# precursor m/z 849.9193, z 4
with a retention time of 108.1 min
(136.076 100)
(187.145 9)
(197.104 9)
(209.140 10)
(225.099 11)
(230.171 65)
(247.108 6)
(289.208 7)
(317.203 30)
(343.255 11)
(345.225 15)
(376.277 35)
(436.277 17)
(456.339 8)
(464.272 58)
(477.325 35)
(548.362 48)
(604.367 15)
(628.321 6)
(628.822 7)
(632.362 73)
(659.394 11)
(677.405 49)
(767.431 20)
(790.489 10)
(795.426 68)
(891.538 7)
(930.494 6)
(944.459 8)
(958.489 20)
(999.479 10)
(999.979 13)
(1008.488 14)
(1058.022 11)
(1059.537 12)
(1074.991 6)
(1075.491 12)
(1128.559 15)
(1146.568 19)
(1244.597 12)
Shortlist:
* (+229.16)-SFPAYYTSHVQEEQTEVEETIEATK(+229.16) with a sodium ion in place of a proton (+21.982 Da); the site is not settled (high, 90%)
Protein match: Neurofilament light polypeptide (Nefl, P08551) | Protein's organism: Mus musculus | Measured neutral mass: 3395.648 Da
Fragment annotation: 136.076 Y immonium, 197.104 int. SH-CO, 225.099 int. SH, 230.171 cleaved tag, 289.208 a(1), 317.203 b(1), 376.277 y(1), 436.277 a(2), 464.272 b(2), 477.325 y(2), 548.362 y(3), 604.367 a(4), 632.362 b(4), 659.394 y(4)-H2O, 677.405 y(4), 767.431 a(5), 790.489 y(5), 795.426 b(5), 891.538 y(6), 930.494 a(6), 958.489 b(6), 999.479 b(15)²⁺, 999.979 b(15)²⁺ iso1, 1059.537 b(7), 1074.991 b(16)²⁺, 1075.491 b(16)²⁺ iso1, 1128.559 b(8)-H2O, 1146.568 b(8)

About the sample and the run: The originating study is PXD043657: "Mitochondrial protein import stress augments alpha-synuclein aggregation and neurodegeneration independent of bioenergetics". Biological source: Mus musculus. Sample details: material: spinal cord, Triton X-100 insoluble fraction; extract: 0.5% Triton X-100 insoluble fraction. The sample was digested using trypsin. Instrument of acquisition: Orbitrap Fusion Lumos.